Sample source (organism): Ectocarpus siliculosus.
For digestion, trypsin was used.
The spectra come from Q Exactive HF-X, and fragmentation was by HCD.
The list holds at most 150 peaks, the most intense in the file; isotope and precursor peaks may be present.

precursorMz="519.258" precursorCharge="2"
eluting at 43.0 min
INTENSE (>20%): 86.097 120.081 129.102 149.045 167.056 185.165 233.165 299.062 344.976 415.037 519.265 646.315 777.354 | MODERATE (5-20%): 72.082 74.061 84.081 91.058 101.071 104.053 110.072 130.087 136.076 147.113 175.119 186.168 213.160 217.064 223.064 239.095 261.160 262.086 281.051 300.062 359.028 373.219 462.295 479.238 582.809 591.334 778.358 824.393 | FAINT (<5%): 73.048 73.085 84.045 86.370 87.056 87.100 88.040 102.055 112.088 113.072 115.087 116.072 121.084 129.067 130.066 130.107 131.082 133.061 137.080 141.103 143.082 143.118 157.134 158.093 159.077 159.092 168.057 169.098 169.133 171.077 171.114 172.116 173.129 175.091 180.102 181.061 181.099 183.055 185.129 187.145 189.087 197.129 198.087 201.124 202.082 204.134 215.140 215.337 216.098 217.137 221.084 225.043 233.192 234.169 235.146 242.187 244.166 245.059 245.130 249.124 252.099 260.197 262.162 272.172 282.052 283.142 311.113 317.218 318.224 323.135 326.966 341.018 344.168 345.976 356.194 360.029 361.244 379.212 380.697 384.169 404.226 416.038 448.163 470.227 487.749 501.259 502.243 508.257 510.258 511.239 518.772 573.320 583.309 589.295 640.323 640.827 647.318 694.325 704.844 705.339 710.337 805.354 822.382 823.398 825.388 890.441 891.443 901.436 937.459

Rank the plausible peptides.
  FLMGSEPTR: almost certain, 98%

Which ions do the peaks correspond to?
74.061: Imm-T, 84.045: Imm-E-H2O, 86.097: Imm-L/I, 87.100: Imm-L/I iso1, 102.055: Imm-E, 104.053: Imm-M, 112.088: Imm-R-NH3, 120.081: Imm-F, 121.084: Imm-F iso1, 158.093: y1-NH3, 175.119: y1, 233.165: a2, 234.169: a2 iso1, 261.160: b2, 262.162: b2 iso1, 356.194: y3-NH3, 373.219: y3, 510.258: precursor-H2O^2, 589.295: y5, 646.315: y6, 647.318: y6 iso1, 777.354: y7, 778.358: y7 iso1, 890.441: y8, 891.443: y8 iso1
Further peaks fit a co-eluting peptide: M(+15.99)NWETTLK, charge 2, m/z 519.75; its peaks: 147.113: y1, 260.197: y2, 262.086: b2, 361.244: y3, 448.163: b3, 462.295: y4, 591.334: y5